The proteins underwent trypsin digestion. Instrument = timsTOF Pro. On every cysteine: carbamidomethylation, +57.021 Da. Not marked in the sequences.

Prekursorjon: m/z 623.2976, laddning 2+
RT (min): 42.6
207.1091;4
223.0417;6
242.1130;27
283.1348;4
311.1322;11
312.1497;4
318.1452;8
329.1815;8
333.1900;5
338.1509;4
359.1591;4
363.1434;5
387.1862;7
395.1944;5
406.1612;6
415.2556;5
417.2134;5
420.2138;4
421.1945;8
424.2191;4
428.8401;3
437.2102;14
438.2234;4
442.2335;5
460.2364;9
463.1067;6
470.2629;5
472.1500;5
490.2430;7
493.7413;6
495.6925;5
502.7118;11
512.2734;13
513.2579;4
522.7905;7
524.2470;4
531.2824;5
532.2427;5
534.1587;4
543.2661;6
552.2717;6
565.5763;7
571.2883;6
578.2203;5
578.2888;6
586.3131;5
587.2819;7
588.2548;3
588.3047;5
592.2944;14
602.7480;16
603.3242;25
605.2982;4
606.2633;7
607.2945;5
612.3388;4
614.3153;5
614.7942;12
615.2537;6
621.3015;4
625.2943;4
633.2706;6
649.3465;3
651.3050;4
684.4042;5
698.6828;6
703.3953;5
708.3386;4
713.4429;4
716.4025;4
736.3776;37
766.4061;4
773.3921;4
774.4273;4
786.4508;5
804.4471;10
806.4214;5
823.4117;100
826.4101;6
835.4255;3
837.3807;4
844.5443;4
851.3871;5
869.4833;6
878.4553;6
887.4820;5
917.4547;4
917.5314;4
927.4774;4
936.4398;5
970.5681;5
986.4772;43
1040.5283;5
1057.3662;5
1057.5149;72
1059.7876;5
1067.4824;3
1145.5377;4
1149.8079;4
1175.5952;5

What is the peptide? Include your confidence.
TSAYSLWFDR [very high, 99%]

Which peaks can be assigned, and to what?
242.1130: b3-H2O+
437.2102: y3+
493.7413: y7++
605.2982: b6-H2O+
606.2633: y4-NH3+
614.7942: p-NH3++
736.3776: y5+
823.4117: y6+
986.4772: y7+
1057.5149: y8+